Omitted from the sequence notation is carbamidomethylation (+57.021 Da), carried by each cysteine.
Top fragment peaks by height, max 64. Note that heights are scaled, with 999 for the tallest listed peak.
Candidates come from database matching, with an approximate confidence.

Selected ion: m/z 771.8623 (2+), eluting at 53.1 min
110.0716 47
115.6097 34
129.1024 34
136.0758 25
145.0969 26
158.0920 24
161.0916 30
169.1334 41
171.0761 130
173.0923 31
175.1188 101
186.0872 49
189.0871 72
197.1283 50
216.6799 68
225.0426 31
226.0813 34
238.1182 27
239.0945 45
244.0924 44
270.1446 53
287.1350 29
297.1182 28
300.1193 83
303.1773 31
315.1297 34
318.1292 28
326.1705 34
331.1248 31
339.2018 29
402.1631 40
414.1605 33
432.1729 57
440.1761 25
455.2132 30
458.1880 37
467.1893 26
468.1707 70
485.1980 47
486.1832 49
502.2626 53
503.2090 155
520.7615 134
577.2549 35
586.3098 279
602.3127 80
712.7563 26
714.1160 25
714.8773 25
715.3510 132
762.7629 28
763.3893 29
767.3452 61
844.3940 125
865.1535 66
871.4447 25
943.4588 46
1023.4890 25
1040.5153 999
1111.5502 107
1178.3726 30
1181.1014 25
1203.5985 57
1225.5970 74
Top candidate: TSENAPVEEPWQR
Probability correct: 0.99
Modifications: none | Error: -0.6 ppm | Explained intensity: 73% | Taxon: Phaffia rhodozyma | Neutral mass: 1541.710 Da | Residues whose order the peaks leave open: T1-S2, P10-W11
Peak assignments:
110.0716 47 ?
115.6097 34 ?
129.1024 34 ?
136.0758 25 ?
145.0969 26 ?
158.0920 24 y1-NH3
161.0916 30 a2
169.1334 41 internal-PV-CO
171.0761 130 b2-H2O
173.0923 31 ?
175.1188 101 y1
186.0872 49 internal-NA
189.0871 72 b2
197.1283 50 internal-PV
216.6799 68 ?
225.0426 31 ?
226.0813 34 internal-EN-H2O
238.1182 27 ?
239.0945 45 ?
244.0924 44 internal-EN
270.1446 53 ?
287.1350 29 ?
297.1182 28 internal-ENA-H2O
300.1193 83 b3-H2O
303.1773 31 y2
315.1297 34 internal-ENA
318.1292 28 b3
326.1705 34 internal-PVE
331.1248 31 internal-SEN
339.2018 29 ?
402.1631 40 internal-SENA
414.1605 33 b4-H2O
432.1729 57 b4
440.1761 25 ?
455.2132 30 internal-PVEE
458.1880 37 ?
467.1893 26 ?
468.1707 70 ?
485.1980 47 b5-H2O
486.1832 49 b5-NH3
502.2626 53 ?
503.2090 155 b5
520.7615 134 y8++
577.2549 35 ?
586.3098 279 y4
602.3127 80 ?
712.7563 26 ?
714.1160 25 ?
714.8773 25 ?
715.3510 132 y5
762.7629 28 ?
763.3893 29 ?
767.3452 61 ?
844.3940 125 y6
865.1535 66 ?
871.4447 25 ?
943.4588 46 y7
1023.4890 25 y8-NH3
1040.5153 999 y8
1111.5502 107 y9
1178.3726 30 ?
1181.1014 25 ?
1203.5985 57 ?
1225.5970 74 y10

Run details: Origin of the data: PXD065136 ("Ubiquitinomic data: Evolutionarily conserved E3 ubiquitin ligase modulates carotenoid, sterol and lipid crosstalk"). The sample analysed here came from Phaffia rhodozyma. Sample conditions: strain: CBS 6938; material: cells; time: 12 h culture; extract: K-ε-GG ubiquitin remnant peptide enrichment. Protease used: trypsin. MS/MS on Q Exactive HF-X, fragmentation by HCD.